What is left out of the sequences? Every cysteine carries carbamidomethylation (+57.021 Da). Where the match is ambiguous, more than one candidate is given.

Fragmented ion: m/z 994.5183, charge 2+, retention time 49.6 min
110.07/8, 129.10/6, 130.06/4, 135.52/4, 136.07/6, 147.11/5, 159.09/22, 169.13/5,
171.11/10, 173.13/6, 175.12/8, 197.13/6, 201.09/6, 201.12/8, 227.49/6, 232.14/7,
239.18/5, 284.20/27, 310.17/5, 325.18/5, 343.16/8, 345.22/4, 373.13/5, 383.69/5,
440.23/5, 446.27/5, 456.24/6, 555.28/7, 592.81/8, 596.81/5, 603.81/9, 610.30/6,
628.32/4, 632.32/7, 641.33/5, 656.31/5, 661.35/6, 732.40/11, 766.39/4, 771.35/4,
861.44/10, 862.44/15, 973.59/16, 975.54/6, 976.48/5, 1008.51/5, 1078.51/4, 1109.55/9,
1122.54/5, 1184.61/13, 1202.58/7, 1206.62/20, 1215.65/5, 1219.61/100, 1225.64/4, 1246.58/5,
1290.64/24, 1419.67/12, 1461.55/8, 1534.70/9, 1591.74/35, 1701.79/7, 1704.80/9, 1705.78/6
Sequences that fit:
1. GLLLGDEAPNFEANTTIGR (prob. 0.90)
Molecular formula: C86H138N24O30
Monoisotopic mass: 1987.0011 Da
Mass error: +10.5 ppm
Share of listed intensity explained: 51%
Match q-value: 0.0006
Source protein: Peroxiredoxin-6 (PRDX6, O77834)
Organism: Bos taurus
Observed mass: 1987.022 Da
Termini: one end was not made by the enzyme
Residues whose order the peaks leave open: G1-L2, N14-T15
Ion assignments: b2 (171.11), y1 (175.12), int. EA (201.09), y2 (232.14), b3 (284.20), y3 (345.22), y4 (446.27), y11^2+ (610.30), y6 (661.35), y7 (732.40), y8 (861.44), y9 (1008.51), b11-18 (1109.55), y10 (1122.54), y11-17 (1202.58), y11 (1219.61), y12 (1290.64), y13 (1419.67), y14 (1534.70), y15 (1591.74), y16 (1704.80)

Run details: The sample under study is from Bos taurus. Experimental condition: strain: Holstein; material: rumen epithelium. Protease for the digest: trypsin. Tandem mass spectra were obtained on Q Exactive HF by means of HCD fragmentation.